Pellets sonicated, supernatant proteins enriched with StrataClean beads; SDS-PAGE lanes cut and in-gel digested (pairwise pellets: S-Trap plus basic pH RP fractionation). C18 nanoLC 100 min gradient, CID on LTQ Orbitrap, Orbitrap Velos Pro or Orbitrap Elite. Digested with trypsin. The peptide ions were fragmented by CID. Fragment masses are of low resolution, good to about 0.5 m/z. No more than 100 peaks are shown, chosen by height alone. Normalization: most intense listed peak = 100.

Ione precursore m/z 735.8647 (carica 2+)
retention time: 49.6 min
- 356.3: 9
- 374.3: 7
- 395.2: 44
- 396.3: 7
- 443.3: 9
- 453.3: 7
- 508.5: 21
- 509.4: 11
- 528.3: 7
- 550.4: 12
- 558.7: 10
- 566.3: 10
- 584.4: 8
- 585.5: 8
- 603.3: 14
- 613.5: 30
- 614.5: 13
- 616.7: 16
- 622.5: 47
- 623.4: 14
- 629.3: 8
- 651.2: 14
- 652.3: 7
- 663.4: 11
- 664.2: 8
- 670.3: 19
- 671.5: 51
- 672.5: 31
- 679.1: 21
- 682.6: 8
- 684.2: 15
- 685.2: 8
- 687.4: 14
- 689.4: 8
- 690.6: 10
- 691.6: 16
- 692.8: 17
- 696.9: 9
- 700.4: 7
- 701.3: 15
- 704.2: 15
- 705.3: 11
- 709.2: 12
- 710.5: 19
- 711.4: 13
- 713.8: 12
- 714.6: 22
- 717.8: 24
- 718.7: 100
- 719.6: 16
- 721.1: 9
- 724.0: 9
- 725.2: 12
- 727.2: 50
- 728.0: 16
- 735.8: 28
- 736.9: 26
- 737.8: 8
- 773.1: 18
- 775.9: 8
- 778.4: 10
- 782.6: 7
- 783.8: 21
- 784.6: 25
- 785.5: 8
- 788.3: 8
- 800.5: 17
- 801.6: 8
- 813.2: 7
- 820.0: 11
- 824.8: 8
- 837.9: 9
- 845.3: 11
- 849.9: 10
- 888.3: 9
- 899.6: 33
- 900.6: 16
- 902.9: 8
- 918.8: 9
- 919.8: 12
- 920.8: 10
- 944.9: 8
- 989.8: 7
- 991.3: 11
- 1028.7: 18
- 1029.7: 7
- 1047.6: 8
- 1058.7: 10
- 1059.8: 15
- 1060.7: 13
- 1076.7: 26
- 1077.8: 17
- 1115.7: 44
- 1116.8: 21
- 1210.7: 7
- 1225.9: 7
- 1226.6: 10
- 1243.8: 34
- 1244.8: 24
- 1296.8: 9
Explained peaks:
ion	m/z
y3	395.2
y4	508.5
y5	671.5
y6	784.6
y7	899.6
y8	1028.7
y9	1115.7
y10	1243.8
y10^2+	622.5
y11^2+	679.1
b3	356.3
b4	443.3
b6	687.4
b7	800.5
b9	1076.7
b11	1296.8
y10-H2O	1225.9
b7-H2O	782.6
b9-H2O	1058.7
precursor-H2O^2+	727.2
y3 iso1	396.3
y6 iso1	785.5
b7 iso1	801.6
y7 iso1	900.6
y8 iso1	1029.7
b9 iso1	1077.8
y9 iso1	1116.8
y10 iso1	1244.8
Proposed sequence: NIQSEDIYIGYR, 99%
Modifications: none; Formula: C65H99N17O22; Theoretical neutral mass: 1469.7151 Da; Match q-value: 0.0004; From protein: Beta-glucosidase (SAMN02745229_00733, A0A1M5U735); Protein positions: 246-257; Species: Butyrivibrio fibrisolvens; Neutral mass: 1469.715 Da; Residues the ladder does not order: G10-Y11